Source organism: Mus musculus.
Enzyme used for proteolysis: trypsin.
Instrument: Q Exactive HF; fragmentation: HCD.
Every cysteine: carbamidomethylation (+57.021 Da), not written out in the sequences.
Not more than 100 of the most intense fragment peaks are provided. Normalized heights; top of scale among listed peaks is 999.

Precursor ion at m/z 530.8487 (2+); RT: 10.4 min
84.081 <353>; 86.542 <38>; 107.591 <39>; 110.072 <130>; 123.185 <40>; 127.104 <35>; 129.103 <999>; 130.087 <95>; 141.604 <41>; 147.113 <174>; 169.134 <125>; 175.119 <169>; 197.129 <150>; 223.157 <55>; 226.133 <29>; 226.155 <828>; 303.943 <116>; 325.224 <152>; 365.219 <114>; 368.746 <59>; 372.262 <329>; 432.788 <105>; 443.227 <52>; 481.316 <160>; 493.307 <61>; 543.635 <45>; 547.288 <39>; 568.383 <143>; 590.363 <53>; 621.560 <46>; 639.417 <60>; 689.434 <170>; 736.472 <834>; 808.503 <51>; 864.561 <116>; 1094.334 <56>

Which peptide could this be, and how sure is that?
VPKPAPVPKK
Probability: 99%

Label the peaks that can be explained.
129.103: y1-H2O, 736.472: y7, 226.155: int(PK), 84.081: imm(K-NH3), 372.262: y3, 147.113: y1, 689.434: b7, 481.316: y9(2+), 325.224: b3, 197.129: b2, 568.383: y5, 169.134: a2, 864.561: y8, 365.219: int(PAPV), 432.788: y8(2+), 130.087: y1-NH3, 493.307: b5, 639.417: y6, 368.746: y7(2+), 590.363: b6

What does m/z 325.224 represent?
That's b3 at m/z 325.224, in other words the first 3 residues (VPK), charge 1+.

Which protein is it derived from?
Titin (Ttn, A2ASS6), residues 11083 to 11092.